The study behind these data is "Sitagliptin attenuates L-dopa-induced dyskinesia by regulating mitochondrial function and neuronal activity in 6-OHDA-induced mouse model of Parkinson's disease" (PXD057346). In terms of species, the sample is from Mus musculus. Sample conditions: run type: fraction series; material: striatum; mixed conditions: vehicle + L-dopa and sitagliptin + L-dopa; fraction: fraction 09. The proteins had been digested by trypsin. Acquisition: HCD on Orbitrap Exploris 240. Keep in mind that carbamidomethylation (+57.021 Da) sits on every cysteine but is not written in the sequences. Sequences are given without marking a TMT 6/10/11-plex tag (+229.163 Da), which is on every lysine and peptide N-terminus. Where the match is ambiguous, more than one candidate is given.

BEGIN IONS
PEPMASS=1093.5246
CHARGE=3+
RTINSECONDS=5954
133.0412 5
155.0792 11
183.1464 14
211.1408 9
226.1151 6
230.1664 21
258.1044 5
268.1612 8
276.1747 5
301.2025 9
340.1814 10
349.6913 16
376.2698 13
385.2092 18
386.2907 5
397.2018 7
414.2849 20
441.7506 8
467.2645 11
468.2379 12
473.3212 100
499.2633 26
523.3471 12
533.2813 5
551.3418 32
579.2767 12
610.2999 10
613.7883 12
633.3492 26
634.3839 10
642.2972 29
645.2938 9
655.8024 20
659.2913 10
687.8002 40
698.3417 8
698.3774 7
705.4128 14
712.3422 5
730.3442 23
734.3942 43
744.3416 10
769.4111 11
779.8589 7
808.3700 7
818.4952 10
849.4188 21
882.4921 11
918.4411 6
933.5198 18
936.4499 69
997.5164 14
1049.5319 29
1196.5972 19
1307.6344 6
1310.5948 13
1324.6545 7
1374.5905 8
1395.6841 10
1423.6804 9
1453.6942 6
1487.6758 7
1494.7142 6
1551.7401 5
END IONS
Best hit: AIHM[+15.9949]ALDCCGIAGPLEQFISDTCPK, probability 99%
Mods: oxidation on M4; Elemental formula: C135[13C]8H230N34[15N]2O43S4; Theoretical neutral mass: 3277.6009 Da; Precursor error: -14.9 ppm; Bonds covered: 23 of 24; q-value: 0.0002; Protein's organism: Mus musculus; Neutral mass: 3277.552 Da
Matched peaks: y1 at 376.2698, y2 at 473.3212, y3 at 633.3492, y4 at 734.3942, y5 at 849.4188, y6 at 936.4499, y7 at 1049.5319, y8 at 1196.5972, y9 at 1324.6545, y10 at 1453.6942, b1 at 301.2025, b2 at 414.2849, b3 at 551.3418, b3²⁺ at 276.1747, b4 at 698.3774, b4²⁺ at 349.6913, b5 at 769.4111, b5²⁺ at 385.2092, b6 at 882.4921, b6²⁺ at 441.7506, b7 at 997.5164, b7²⁺ at 499.2633, b8²⁺ at 579.2767, b9²⁺ at 659.2913, b10 at 1374.5905, b10²⁺ at 687.8002, b11 at 1487.6758, b11²⁺ at 744.3416, b12²⁺ at 779.8589, b13²⁺ at 808.3700, y6-H2O at 918.4411, y9-NH3 at 1307.6344, b5-CH4SO at 705.4128, b6-CH4SO at 818.4952, b7-CH4SO at 933.5198, b10-CH4SO at 1310.5948, b11-CH4SO at 1423.6804, b12-CH4SO at 1494.7142, b13-CH4SO at 1551.7401, a2 at 386.2907, a3 at 523.3471, internal-GP at 155.0792, internal-PL-CO at 183.1464, internal-PL at 211.1408, internal-AGP at 226.1151, internal-EQ at 258.1044, internal-GPL at 268.1612, internal-PLE at 340.1814, internal-GPLE at 397.2018, internal-PLEQ at 468.2379, Imm-C(cam) at 133.0412, tag ion at 230.1664